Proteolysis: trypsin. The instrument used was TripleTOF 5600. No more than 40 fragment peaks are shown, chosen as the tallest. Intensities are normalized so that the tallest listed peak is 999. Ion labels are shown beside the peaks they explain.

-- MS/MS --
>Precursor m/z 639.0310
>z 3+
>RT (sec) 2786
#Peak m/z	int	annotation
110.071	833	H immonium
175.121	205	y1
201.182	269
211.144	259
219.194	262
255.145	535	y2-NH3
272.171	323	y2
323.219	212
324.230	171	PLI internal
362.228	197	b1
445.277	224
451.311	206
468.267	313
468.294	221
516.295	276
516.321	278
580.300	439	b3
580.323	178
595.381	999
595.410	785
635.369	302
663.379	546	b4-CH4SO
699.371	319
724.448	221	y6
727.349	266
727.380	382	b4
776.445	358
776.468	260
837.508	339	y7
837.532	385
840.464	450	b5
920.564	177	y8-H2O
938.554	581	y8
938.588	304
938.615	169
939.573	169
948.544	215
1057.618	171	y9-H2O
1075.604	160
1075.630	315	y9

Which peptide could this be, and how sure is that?
[+304.2054]-GM[+15.9949]AFLHTLEPLIPR
Probability correct: 0.99
Competing matches: none

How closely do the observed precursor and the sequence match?
+0.4 ppm, based on a calculated m/z of 639.0307.

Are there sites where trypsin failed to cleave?
The peptide contains none.

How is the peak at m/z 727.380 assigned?
The annotation at m/z 727.380 is b4, which stands for the first 4 residues (GMAF), charge 1+.

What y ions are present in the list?
y1, y2, y6, y7, y8 and y9.